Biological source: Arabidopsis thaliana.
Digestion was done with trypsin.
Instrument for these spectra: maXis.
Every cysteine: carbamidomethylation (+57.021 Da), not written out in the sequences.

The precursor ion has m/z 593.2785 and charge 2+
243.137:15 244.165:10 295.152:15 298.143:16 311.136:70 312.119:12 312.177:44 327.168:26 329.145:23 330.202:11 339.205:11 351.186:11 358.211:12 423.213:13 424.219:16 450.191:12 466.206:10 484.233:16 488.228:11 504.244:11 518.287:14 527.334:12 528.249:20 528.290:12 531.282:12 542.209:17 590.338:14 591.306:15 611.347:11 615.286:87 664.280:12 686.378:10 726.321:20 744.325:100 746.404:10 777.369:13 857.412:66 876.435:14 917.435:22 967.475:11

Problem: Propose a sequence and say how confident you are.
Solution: EAQLESSEHR
Probability correct: 0.99

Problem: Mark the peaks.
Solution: 312.177 -> y2 +HR, 528.249 -> y4 +SE, 615.286 -> y5 +S, 744.325 -> y6 +E, 857.412 -> y7 +L, 329.145 -> b3 +EAQ, 295.152 -> y2-17, 423.213 -> y3-18, 726.321 -> y6-18, 484.233 -> y8-18^2, 311.136 -> b3-18, 312.119 -> b3-17, 424.219 -> b4-18